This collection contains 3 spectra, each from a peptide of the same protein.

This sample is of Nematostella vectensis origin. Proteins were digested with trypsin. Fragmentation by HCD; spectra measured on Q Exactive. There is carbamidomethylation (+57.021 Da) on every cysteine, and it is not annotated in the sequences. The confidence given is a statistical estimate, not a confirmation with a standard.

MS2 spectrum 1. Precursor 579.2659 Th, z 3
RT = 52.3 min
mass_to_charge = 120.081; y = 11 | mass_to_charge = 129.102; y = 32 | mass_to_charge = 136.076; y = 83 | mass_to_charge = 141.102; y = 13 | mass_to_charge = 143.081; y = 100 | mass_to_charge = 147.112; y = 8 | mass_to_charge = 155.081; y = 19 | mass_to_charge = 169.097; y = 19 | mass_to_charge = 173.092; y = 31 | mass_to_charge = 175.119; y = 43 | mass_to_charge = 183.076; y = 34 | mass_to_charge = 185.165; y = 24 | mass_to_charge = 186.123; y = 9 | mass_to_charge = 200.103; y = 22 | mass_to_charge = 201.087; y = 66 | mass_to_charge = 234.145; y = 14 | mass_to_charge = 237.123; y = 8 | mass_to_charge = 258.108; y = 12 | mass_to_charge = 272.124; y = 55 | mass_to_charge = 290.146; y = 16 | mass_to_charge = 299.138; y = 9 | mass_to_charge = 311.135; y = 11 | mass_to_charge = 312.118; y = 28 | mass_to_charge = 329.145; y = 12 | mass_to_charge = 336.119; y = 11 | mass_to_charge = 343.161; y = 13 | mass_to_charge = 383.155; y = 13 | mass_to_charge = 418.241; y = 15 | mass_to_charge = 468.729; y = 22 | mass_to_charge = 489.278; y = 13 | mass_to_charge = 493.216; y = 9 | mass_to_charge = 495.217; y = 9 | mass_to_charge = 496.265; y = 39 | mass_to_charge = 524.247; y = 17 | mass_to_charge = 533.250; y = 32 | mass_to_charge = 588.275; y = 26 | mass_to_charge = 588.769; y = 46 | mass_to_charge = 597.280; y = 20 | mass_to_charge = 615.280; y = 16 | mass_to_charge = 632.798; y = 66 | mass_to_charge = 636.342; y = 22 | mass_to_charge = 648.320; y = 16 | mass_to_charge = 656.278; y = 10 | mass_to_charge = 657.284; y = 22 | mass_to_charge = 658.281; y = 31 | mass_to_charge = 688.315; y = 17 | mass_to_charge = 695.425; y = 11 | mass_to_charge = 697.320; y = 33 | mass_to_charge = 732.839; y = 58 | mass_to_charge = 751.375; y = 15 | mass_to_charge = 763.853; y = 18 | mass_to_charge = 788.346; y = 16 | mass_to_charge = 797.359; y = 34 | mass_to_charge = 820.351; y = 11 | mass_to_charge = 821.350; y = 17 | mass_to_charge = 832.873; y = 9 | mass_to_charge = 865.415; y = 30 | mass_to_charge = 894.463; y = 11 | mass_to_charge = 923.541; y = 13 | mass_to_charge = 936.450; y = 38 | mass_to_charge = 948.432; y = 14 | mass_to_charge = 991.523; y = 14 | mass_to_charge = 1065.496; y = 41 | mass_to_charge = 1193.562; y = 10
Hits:
1) AAEAEAQEANDFAKDR, 99%
Assigned peaks: 120.08 -> imm F, 143.08 -> b2+, 173.09 -> AE-CO internal, 175.12 -> y1+, 183.08 -> AE-H2O internal, 200.10 -> AQ internal, 201.09 -> AE internal, 258.11 -> QE internal, 272.12 -> b3+, 290.15 -> y2+, 311.14 -> EAQ-H2O internal, 329.15 -> EAQ internal, 343.16 -> b4+, 418.24 -> y3+, 468.73 -> y8++, 489.28 -> y4+, 524.25 -> y9-H2O++, 533.25 -> y9++, 588.28 -> y10-H2O++, 588.77 -> y10-NH3++, 597.28 -> y10++, 632.80 -> y11++, 636.34 -> y5+, 688.32 -> y12-H2O++, 697.32 -> y12++, 732.84 -> y13++, 751.38 -> y6+, 797.36 -> y14++, 832.87 -> y15++, 865.42 -> y7+, 936.45 -> y8+, 1065.50 -> y9+, 1193.56 -> y10+

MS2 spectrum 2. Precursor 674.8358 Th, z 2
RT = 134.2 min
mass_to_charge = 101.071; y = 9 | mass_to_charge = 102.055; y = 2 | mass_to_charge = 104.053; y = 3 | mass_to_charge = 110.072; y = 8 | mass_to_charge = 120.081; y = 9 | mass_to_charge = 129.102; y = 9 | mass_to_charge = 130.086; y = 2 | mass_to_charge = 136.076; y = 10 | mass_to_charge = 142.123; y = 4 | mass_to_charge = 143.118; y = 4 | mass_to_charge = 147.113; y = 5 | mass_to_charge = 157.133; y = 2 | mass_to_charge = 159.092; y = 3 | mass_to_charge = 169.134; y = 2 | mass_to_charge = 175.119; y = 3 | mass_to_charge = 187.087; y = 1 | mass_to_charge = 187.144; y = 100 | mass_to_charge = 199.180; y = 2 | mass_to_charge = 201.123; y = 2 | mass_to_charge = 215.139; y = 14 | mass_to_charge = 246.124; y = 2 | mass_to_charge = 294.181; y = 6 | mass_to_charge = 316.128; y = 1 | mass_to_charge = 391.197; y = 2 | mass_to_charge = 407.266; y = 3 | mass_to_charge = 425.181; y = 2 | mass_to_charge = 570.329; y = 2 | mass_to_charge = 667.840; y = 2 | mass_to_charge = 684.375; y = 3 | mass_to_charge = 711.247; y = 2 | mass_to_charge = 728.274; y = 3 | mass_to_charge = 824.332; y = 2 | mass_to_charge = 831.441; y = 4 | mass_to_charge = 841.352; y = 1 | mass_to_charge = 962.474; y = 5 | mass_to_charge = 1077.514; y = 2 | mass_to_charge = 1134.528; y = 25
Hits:
1) TIGDMFNYIFK, 99%
Assigned peaks: 104.05 -> imm M, 120.08 -> imm F, 129.10 -> y1-H2O+, 130.09 -> y1-NH3+, 136.08 -> imm Y, 147.11 -> y1+, 187.14 -> a2+, 215.14 -> b2+, 294.18 -> y2+, 391.20 -> NYI internal, 407.27 -> y3+, 425.18 -> FNY internal, 570.33 -> y4+, 684.38 -> y5+, 831.44 -> y6+, 962.47 -> y7+, 1077.51 -> y8+, 1134.53 -> y9+

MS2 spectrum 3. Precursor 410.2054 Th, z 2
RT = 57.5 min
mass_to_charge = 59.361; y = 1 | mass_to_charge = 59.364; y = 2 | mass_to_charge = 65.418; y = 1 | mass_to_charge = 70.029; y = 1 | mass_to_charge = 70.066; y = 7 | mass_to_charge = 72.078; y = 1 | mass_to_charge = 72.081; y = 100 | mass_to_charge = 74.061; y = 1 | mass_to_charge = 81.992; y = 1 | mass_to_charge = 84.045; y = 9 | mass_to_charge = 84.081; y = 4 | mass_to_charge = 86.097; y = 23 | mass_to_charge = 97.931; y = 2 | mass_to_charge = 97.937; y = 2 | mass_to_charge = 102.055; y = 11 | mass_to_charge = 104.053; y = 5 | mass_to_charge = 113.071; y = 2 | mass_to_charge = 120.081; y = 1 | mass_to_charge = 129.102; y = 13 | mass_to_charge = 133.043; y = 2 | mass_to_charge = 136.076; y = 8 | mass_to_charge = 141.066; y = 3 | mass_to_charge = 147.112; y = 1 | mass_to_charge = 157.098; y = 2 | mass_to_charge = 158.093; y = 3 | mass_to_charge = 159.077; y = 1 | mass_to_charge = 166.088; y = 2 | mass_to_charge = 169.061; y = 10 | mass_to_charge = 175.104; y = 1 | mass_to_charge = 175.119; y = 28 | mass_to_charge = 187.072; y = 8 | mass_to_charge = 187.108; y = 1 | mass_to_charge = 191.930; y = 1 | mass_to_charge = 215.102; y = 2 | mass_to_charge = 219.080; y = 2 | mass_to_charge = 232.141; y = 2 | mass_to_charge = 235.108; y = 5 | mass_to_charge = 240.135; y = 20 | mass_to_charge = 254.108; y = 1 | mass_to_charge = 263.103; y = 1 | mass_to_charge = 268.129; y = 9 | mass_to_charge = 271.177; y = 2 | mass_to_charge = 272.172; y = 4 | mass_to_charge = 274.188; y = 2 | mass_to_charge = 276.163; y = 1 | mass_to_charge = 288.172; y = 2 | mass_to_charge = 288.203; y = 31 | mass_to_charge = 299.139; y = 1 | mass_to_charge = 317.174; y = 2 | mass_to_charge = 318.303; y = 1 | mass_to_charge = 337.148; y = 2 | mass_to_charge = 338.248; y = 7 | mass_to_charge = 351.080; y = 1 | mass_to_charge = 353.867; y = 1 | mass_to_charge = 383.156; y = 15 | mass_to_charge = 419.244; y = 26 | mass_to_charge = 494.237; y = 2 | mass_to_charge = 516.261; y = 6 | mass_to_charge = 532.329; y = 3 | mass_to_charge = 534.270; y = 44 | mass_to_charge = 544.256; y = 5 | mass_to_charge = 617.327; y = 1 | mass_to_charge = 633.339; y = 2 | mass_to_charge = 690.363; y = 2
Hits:
1) EGVDMLR, 99%
Assigned peaks: 72.08 -> imm V, 84.05 -> imm E-H2O, 86.10 -> imm L/I, 102.06 -> a1+, 104.05 -> imm M, 129.10 -> GV-CO internal, 157.10 -> GV internal, 158.09 -> y1-NH3+, 159.08 -> a2+, 169.06 -> b2-H2O+, 175.12 -> y1+, 187.07 -> b2+, 187.11 -> VD-CO internal, 215.10 -> VD internal, 268.13 -> b3-H2O+, 271.18 -> y2-NH3+, 288.20 -> y2+, 317.17 -> y5++, 383.16 -> b4-H2O+, 419.24 -> y3+, 516.26 -> y4-H2O+, 534.27 -> y4+, 633.34 -> y5+, 690.36 -> y6+

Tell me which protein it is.
Aspartate--tRNA ligase, cytoplasmic (NEMVEDRAFT_v1g205625, A7S265).

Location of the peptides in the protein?
AAEAEAQEANDFAKDR (22-37), TIGDMFNYIFK (310-320), EGVDMLR (355-361).

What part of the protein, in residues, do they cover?
Residue count: 34 covered of 506 total (7%).